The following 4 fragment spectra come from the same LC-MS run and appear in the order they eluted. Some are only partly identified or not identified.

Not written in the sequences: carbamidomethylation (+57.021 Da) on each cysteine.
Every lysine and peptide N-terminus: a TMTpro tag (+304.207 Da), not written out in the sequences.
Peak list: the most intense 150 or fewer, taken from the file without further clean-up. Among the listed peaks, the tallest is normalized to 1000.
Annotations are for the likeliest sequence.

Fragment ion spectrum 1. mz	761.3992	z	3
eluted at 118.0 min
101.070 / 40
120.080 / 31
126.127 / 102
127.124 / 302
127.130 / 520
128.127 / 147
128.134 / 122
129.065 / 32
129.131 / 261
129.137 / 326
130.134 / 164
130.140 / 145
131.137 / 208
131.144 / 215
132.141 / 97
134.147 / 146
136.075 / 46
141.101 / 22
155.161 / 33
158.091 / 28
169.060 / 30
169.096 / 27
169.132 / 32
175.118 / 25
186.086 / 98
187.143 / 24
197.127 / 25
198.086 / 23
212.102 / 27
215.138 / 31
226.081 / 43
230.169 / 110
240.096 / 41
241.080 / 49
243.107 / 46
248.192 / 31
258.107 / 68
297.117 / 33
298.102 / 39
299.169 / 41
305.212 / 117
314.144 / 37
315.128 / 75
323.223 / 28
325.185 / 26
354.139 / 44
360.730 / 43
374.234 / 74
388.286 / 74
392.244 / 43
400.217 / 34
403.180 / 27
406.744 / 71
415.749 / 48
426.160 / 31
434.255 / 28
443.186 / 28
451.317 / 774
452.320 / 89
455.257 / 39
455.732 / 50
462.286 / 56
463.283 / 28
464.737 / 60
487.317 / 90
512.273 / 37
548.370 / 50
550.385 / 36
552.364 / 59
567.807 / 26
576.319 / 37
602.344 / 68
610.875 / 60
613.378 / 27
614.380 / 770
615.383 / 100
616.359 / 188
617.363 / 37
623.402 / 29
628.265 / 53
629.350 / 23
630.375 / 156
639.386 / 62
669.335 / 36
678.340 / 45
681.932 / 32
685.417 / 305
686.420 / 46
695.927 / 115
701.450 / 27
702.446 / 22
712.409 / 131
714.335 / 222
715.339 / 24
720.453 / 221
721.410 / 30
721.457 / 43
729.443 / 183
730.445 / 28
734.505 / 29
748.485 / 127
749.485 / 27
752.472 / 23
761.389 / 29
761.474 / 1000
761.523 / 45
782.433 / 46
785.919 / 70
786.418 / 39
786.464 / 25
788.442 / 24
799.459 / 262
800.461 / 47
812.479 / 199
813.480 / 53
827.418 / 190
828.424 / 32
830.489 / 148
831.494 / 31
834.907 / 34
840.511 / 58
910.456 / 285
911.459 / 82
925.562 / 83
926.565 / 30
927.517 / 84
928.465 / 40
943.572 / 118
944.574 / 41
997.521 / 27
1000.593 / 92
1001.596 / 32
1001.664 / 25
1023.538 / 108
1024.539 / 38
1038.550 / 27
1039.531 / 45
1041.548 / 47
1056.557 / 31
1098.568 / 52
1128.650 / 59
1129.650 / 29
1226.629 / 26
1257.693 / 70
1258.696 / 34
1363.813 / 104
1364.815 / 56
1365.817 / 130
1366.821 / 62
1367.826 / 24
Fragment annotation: 451.32 (y1) | 614.38 (y2) | 685.42 (y3) | 799.46 (y4) | 927.52 (y5) | 1056.56 (y6) | 714.34 (b3) | 827.42 (b4) | 928.47 (b5) | 1041.55 (b6) | 1098.57 (b7) | 1226.63 (b8) | 782.43 (y4-17) | 1038.55 (y6-18) | 1039.53 (y6-17) | 487.32 (b2-98) | 616.36 (b3-98) | 729.44 (b4-98) | 830.49 (b5-98) | 910.46 (b5-18) | 943.57 (b6-98) | 1023.54 (b6-18) | 1000.59 (b7-98) | 1128.65 (b8-98) | 1257.69 (b9-98) | 158.09 (internal GQ-28) | 186.09 (internal GQ) | 187.14 (internal LT-28) | 197.13 (internal LT-18) | 215.14 (internal LT) | 240.10 (internal QE-18) | 243.11 (internal QN) | 258.11 (internal QE) | 297.12 (internal GQE-18) | 299.17 (internal LGQ) | 314.14 (internal QNA) | 315.13 (internal GQE) | 400.22 (internal TLGQ) | 443.19 (internal GQEQ) | 101.07 (immonium Q) | 136.08 (immonium Y) | 305.21 (cleaved tag) | 126.13 (reporter) | 127.12 (reporter) | 127.13 (reporter) | 128.13 (reporter) | 128.13 (reporter) | 129.13 (reporter) | 129.14 (reporter) | 130.13 (reporter) | 130.14 (reporter) | 131.14 (reporter) | 131.14 (reporter) | 132.14 (reporter) | 134.15 (reporter) | 452.32 (y1 13C) | 615.38 (y2 13C) | 617.36 (b3-98 13C) | 686.42 (y3 13C) | 715.34 (b3 13C) | 730.45 (b4-98 13C) | 800.46 (y4 13C) | 828.42 (b4 13C) | 831.49 (b5-98 13C) | 911.46 (b5-18 13C) | 944.57 (b6-98 13C) | 1001.60 (b7-98 13C) | 1024.54 (b6-18 13C) | 1129.65 (b8-98 13C) | 1258.70 (b9-98 13C)
Best hit: S(ph)LELTLGQEQNAYK (very likely)
Share of listed intensity explained: 63% | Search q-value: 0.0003 | Precursor neutral mass: 2281.176 Da | Stretches of unproven order: S1-E3

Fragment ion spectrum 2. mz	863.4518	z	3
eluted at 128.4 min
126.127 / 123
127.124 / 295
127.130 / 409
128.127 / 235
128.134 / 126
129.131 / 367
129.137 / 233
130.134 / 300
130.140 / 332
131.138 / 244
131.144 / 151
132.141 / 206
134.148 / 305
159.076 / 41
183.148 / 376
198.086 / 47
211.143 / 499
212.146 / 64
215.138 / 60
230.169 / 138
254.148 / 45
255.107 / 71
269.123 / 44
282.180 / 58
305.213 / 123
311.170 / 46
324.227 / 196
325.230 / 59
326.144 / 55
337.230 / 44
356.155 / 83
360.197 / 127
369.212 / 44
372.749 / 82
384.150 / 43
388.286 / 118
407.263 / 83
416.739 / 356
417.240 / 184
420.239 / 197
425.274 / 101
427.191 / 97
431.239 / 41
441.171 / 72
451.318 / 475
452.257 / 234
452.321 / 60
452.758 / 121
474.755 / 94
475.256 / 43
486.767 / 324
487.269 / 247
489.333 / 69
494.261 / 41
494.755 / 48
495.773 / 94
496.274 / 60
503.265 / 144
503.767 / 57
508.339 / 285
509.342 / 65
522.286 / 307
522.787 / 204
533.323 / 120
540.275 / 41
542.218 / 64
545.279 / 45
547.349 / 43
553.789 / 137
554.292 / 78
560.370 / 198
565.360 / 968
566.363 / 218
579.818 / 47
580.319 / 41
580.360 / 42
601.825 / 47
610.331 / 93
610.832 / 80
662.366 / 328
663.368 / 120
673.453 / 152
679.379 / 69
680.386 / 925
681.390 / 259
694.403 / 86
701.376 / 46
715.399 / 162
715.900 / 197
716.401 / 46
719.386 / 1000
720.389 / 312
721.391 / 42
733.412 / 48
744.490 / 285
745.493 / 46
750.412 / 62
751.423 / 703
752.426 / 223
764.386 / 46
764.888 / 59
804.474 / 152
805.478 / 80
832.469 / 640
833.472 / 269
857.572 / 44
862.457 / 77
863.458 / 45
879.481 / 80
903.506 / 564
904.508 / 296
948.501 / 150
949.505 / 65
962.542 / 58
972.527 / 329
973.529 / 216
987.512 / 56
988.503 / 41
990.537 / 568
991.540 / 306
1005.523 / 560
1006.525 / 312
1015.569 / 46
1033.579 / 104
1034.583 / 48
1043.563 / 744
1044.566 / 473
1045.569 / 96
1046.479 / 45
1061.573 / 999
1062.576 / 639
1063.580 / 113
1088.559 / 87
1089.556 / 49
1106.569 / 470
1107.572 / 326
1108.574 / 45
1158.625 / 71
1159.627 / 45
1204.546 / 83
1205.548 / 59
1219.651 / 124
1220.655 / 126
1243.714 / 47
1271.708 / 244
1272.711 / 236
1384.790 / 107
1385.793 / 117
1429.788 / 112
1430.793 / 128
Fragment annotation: 451.32 (y1) | 508.34 (y2) | 565.36 (y3) | 680.39 (y4) | 751.42 (y5) | 879.48 (y6) | 1046.48 (y7) | 1204.55 (y9) | 764.39 (y12(2+)) | 420.24 (b1) | 533.32 (b2) | 662.37 (b3) | 719.39 (b4) | 832.47 (b5) | 903.51 (b6) | 990.54 (b7) | 1061.57 (b8) | 1158.63 (b9) | 1271.71 (b10) | 1384.79 (b11) | 547.35 (y3-18) | 733.41 (y5-18) | 431.24 (y6-18(2+)) | 948.50 (y7-98) | 474.76 (y7-98(2+)) | 1005.52 (y8-98) | 503.27 (y8-98(2+)) | 1106.57 (y9-98) | 553.79 (y9-98(2+)) | 1219.65 (y10-98) | 610.33 (y10-98(2+)) | 1429.79 (y12-98) | 715.40 (y12-98(2+)) | 701.38 (b4-18) | 972.53 (b7-18) | 1043.56 (b8-18) | 804.47 (a5) | 962.54 (a7) | 1033.58 (a8) | 1243.71 (a10) | 159.08 (internal AS) | 183.15 (internal PI-28) | 211.14 (internal PI) | 215.14 (internal IT) | 282.18 (internal API) | 324.23 (internal PII) | 369.21 (internal SAPI) | 425.27 (internal PIIT) | 305.21 (cleaved tag) | 126.13 (reporter) | 127.12 (reporter) | 127.13 (reporter) | 128.13 (reporter) | 128.13 (reporter) | 129.13 (reporter) | 129.14 (reporter) | 130.13 (reporter) | 130.14 (reporter) | 131.14 (reporter) | 131.14 (reporter) | 132.14 (reporter) | 134.15 (reporter) | 212.15 (internal PI 13C) | 325.23 (internal PII 13C) | 452.32 (y1 13C) | 475.26 (y7-98(2+) 13C) | 503.77 (y8-98(2+) 13C) | 509.34 (y2 13C) | 554.29 (y9-98(2+) 13C) | 566.36 (y3 13C) | 610.83 (y10-98(2+) 13C) | 663.37 (b3 13C) | 681.39 (y4 13C) | 715.90 (y12-98(2+) 13C) | 716.40 (y12-98(2+) 13C2) | 720.39 (b4 13C) | 721.39 (b4 13C2) | 752.43 (y5 13C) | 764.89 (y12(2+) 13C) | 805.48 (a5 13C) | 833.47 (b5 13C) | 904.51 (b6 13C) | 949.51 (y7-98 13C) | 973.53 (b7-18 13C) | 991.54 (b7 13C) | 1006.53 (y8-98 13C) | 1034.58 (a8 13C) | 1044.57 (b8-18 13C) | 1045.57 (b8-18 13C2) | 1062.58 (b8 13C) | 1063.58 (b8 13C2) | 1107.57 (y9-98 13C) | 1108.57 (y9-98 13C2) | 1159.63 (b9 13C) | 1205.55 (y9 13C) | 1220.66 (y10-98 13C) | 1272.71 (b10 13C) | 1385.79 (b11 13C) | 1430.79 (y12-98 13C)
Best hit: DLEGLASAPIITGS(ph)QADGGK (near certain)
Share of listed intensity explained: 82% | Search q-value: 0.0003 | Precursor neutral mass: 2587.334 Da | Stretches of unproven order: T12-G13

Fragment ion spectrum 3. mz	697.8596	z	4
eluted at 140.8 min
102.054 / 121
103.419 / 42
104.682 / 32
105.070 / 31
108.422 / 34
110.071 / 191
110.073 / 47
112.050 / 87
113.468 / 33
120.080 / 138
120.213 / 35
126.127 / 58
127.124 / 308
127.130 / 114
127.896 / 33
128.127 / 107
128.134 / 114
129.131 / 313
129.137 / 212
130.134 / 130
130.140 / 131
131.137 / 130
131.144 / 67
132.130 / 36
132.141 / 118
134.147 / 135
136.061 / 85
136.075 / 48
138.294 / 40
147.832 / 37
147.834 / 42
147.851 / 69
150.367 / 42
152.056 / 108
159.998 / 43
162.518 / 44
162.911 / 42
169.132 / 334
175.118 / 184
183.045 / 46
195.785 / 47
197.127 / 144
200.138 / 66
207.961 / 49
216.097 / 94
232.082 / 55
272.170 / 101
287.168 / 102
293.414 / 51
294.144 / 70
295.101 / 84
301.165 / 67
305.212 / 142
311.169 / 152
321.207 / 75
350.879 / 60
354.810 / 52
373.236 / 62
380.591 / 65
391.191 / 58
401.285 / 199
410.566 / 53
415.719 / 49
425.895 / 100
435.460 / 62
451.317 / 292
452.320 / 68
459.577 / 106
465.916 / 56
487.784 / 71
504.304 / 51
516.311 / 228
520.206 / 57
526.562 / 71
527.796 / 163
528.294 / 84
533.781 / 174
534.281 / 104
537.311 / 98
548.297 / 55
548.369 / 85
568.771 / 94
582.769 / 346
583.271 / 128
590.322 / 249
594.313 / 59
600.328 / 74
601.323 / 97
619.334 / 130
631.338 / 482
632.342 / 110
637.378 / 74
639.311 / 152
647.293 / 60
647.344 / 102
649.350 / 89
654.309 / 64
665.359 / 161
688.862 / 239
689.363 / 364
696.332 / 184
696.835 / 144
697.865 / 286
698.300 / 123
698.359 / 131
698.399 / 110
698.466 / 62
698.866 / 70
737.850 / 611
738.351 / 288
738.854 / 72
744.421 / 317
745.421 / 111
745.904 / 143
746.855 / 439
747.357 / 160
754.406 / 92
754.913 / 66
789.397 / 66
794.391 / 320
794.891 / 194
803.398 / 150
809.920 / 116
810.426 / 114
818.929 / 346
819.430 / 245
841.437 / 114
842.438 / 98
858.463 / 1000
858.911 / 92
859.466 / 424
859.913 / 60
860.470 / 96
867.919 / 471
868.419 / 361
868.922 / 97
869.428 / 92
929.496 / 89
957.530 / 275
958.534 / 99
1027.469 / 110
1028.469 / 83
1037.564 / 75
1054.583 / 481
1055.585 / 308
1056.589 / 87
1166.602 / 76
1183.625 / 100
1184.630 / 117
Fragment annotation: 175.12 (y1) | 401.29 (y3) | 516.31 (y4) | 631.34 (y5) | 744.42 (y6) | 858.46 (y7) | 957.53 (y8) | 1054.58 (y9) | 527.80 (y9(2+)) | 1183.63 (y10) | 1027.47 (b7) | 582.77 (b8(2+)) | 639.31 (b9(2+)) | 746.86 (b11(2+)) | 803.40 (b12(2+)) | 867.92 (b13(2+)) | 841.44 (y7-17) | 1037.56 (y9-17) | 1166.60 (y10-17) | 548.30 (b3-98) | 619.33 (b4-98) | 929.50 (b7-98) | 533.78 (b8-98(2+)) | 590.32 (b9-98(2+)) | 647.34 (b10-98(2+)) | 737.85 (b11-18(2+)) | 754.41 (b12-98(2+)) | 794.39 (b12-18(2+)) | 818.93 (b13-98(2+)) | 858.91 (b13-18(2+)) | 169.13 (internal PV-28) | 197.13 (internal PV) | 216.10 (internal NT) | 311.17 (internal PNV) | 654.31 (internal PVNIDD) | 102.05 (immonium E) | 110.07 (immonium H) | 305.21 (cleaved tag) | 126.13 (reporter) | 127.12 (reporter) | 127.13 (reporter) | 128.13 (reporter) | 128.13 (reporter) | 129.13 (reporter) | 129.14 (reporter) | 130.13 (reporter) | 130.14 (reporter) | 131.14 (reporter) | 131.14 (reporter) | 132.14 (reporter) | 134.15 (reporter) | 528.29 (y9(2+) 13C) | 534.28 (b8-98(2+) 13C) | 583.27 (b8(2+) 13C) | 632.34 (y5 13C) | 738.35 (b11-18(2+) 13C) | 738.85 (b11-18(2+) 13C2) | 745.42 (y6 13C) | 747.36 (b11(2+) 13C) | 754.91 (b12-98(2+) 13C) | 794.89 (b12-18(2+) 13C) | 819.43 (b13-98(2+) 13C) | 842.44 (y7-17 13C) | 859.47 (y7 13C) | 860.47 (y7 13C2) | 868.42 (b13(2+) 13C) | 868.92 (b13(2+) 13C2) | 869.43 (b13(2+) 13C3) | 958.53 (y8 13C) | 1028.47 (b7 13C) | 1055.59 (y9 13C) | 1056.59 (y9 13C2) | 1184.63 (y10 13C)
Best hit: SSS(ph)APNVHINTIEPVNIDDLIR (toss-up); or S(ph)SSAPNVHINTIEPVNIDDLIR (long shot); or SS(ph)SAPNVHINTIEPVNIDDLIR (long shot)
The fragments leave the site open.
Precursor neutral mass: 2787.409 Da

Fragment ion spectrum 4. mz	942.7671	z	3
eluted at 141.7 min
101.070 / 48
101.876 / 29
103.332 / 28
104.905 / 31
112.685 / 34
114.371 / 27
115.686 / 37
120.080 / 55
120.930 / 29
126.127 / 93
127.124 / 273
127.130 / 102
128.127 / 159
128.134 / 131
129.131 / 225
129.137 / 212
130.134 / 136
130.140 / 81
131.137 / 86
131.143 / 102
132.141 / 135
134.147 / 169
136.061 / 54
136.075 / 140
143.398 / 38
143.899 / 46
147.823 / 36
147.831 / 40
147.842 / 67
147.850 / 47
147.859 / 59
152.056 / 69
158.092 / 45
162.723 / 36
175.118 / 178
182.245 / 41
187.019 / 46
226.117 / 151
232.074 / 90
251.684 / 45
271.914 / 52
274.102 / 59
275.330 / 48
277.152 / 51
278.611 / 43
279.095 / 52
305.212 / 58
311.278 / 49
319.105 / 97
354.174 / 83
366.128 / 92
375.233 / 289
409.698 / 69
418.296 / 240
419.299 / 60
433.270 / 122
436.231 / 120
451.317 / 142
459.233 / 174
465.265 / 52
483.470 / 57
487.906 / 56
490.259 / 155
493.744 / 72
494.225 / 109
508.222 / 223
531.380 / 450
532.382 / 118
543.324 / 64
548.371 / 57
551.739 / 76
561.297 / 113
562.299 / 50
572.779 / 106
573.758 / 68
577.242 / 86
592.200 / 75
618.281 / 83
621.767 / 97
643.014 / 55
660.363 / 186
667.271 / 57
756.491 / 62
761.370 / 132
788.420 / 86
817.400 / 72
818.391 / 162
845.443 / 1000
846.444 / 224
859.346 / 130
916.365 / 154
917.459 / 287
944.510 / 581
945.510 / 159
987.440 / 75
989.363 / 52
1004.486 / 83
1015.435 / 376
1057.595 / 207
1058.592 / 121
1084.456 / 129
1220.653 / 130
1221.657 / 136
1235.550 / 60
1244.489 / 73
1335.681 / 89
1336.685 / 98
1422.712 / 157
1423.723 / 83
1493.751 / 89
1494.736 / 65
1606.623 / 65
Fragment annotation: 175.12 (y1) | 375.23 (y3) | 490.26 (y4) | 561.30 (y5) | 660.36 (y6) | 788.42 (y7) | 845.44 (y8) | 944.51 (y9) | 1057.60 (y10) | 1220.65 (y11) | 1335.68 (y12) | 1422.71 (y13) | 1493.75 (y14) | 433.27 (b1) | 859.35 (b5) | 916.37 (b6) | 1015.44 (b7) | 1606.62 (b13) | 158.09 (y1-17) | 761.37 (b5-98) | 818.39 (b6-98) | 917.46 (b7-98) | 1004.49 (b8-98) | 1084.46 (b8-18) | 1244.49 (b9-18) | 1235.55 (b10-98) | 987.44 (a7) | 232.07 (internal CA) | 274.10 (internal ASD) | 277.15 (internal YL) | 279.10 (internal DY) | 319.11 (internal SCA) | 366.13 (internal SDY) | 101.07 (immonium Q) | 136.08 (immonium Y) | 305.21 (cleaved tag) | 126.13 (reporter) | 127.12 (reporter) | 127.13 (reporter) | 128.13 (reporter) | 128.13 (reporter) | 129.13 (reporter) | 129.14 (reporter) | 130.13 (reporter) | 130.14 (reporter) | 131.14 (reporter) | 131.14 (reporter) | 132.14 (reporter) | 134.15 (reporter) | 562.30 (y5 13C) | 846.44 (y8 13C) | 945.51 (y9 13C) | 1058.59 (y10 13C) | 1221.66 (y11 13C) | 1336.69 (y12 13C) | 1423.72 (y13 13C)
Best hit: QS(ph)SGDGVSCAASDYLVGQVADSLR (toss-up); or QSS(ph)GDGVSCAASDYLVGQVADSLR (toss-up)
The fragments leave the site open.
Precursor neutral mass: 2825.279 Da

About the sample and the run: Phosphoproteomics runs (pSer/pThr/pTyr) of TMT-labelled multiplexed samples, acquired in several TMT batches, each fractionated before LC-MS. Experimental condition: fraction: 1. Digestion enzyme: trypsin. The technique used to fragment the peptides was HCD.